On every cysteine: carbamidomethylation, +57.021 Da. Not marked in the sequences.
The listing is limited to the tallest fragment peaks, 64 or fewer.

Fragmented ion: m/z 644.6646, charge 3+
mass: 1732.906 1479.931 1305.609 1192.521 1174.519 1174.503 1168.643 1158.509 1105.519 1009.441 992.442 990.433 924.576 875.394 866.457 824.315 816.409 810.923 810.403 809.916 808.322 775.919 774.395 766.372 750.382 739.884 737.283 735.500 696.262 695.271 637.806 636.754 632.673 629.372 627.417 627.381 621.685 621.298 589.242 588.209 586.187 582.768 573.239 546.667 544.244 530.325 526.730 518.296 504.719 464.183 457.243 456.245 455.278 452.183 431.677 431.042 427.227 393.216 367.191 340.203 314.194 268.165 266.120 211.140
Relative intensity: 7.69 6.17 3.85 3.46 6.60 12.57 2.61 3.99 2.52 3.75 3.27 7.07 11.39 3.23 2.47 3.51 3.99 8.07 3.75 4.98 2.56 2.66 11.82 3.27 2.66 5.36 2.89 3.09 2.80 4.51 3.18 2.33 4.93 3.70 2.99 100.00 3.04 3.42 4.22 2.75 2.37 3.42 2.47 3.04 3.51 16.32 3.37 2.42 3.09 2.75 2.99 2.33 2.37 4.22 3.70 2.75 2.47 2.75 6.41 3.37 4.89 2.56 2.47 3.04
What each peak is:
314.194,y5 2+
367.191,b4-H2O
456.245,b5
504.719,b10 2+
530.325,y4
544.244,b11-H2O 2+
627.381,y5
774.395,y14 2+
809.916,y15 2+
866.457,y16 2+
875.394,b9-H2O
990.433,b10-H2O
1174.519,b12-H2O
1192.521,b12
1305.609,b13
Best candidate: EAIAAGHDQDPSIPLELR - 90%
Mods: none | Elemental formula: C83H134N24O29 | Calculated monoisotopic mass: 1930.9749 Da | Error: -1.5 ppm | Explained intensity: 49% | Bonds covered: 8 of 17 | Protein match: DUF924 domain-containing protein (CCNA_02206, A0A0H3CA39) | Location: 92-109

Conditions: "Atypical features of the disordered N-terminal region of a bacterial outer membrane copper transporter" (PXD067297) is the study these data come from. Sampled organism(s): Caulobacter vibrioides NA1000. Experimental condition: strain: NA1000; medium: PYE. Digestion of the proteins employed trypsin. Instrument: timsTOF Pro.